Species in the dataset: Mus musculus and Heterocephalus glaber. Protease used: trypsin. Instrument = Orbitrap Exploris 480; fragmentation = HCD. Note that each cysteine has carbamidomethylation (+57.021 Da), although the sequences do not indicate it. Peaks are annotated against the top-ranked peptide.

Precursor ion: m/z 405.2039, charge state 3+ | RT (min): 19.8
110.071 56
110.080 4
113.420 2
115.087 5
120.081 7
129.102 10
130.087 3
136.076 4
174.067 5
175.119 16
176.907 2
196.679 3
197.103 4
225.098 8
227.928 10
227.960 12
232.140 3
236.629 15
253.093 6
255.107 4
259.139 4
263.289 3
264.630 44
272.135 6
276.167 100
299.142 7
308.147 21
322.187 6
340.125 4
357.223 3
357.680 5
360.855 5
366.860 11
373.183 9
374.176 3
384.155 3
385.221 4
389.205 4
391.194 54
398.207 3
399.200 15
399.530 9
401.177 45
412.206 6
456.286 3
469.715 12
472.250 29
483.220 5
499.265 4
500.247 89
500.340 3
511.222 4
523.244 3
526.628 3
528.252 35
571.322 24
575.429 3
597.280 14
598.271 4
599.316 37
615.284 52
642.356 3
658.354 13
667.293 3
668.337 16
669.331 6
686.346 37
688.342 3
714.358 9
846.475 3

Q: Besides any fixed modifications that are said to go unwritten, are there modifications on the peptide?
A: No, none.

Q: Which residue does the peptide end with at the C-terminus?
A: R = arginine.

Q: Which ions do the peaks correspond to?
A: immonium H (110.071), y1 (175.119), internal-SH-CO (197.103), internal-SH (225.098), internal-HD (253.093), b2-NH3 (255.107), y2-NH3 (259.139), y4^2+ (264.630), b2 (272.135), y2 (276.167), y5-H2O^2+ (299.142), y5^2+ (308.147), internal-SHD (340.125), y6^2+ (357.680), y9^3+ (366.860), a3 (373.183), b3-NH3 (384.155), internal-REV (385.221), y3 (391.194), y7-H2O^2+ (398.207), prec-H2O^3+ (399.200), prec-NH3^3+ (399.530), b3 (401.177), b7^2+ (412.206), b8^2+ (469.715), a4 (472.250), b4-NH3 (483.220), b4 (500.247), y4-NH3 (511.222), y4 (528.252), a5 (571.322), y5-H2O (597.280), b5 (599.316), y5 (615.284), a6 (658.354), b6-H2O (668.337), b6 (686.346), y6 (714.358)

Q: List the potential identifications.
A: DREVVSHDTR - 99%